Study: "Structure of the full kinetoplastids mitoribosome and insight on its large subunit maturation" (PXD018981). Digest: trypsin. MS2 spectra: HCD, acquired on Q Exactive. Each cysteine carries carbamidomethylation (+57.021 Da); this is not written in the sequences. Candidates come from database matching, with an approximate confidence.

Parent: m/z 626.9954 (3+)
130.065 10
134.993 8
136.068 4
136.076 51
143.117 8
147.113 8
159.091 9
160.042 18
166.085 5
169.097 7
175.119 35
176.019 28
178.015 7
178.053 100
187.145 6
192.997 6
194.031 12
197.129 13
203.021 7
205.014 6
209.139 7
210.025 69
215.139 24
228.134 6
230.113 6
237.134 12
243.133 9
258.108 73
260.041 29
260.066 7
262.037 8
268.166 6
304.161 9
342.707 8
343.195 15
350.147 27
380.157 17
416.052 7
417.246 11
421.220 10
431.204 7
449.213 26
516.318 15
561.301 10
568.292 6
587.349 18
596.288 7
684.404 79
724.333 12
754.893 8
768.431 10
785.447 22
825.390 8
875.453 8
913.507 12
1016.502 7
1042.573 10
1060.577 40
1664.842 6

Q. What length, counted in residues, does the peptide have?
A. The peptide has 17 residues.

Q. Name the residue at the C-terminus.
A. R = arginine.

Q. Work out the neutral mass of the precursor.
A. 1877.964 Da, i.e. (m/z − 1.00728) × 3.

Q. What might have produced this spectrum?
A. GAEIPDHVFQTPAVIER
Certainty: near certain

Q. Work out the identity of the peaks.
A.
ion	m/z
y1	175.119
a3	230.113
b3	258.108
internal-PAV	268.166
y2	304.161
y6++	342.707
internal-PDH	350.147
y3	417.246
internal-PDHV	449.213
y4	516.318
y5	587.349
y6	684.404
y13++	754.893
y7-NH3	768.431
y7	785.447
y8	913.507
y9-H2O	1042.573
y9	1060.577

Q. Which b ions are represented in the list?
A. b3.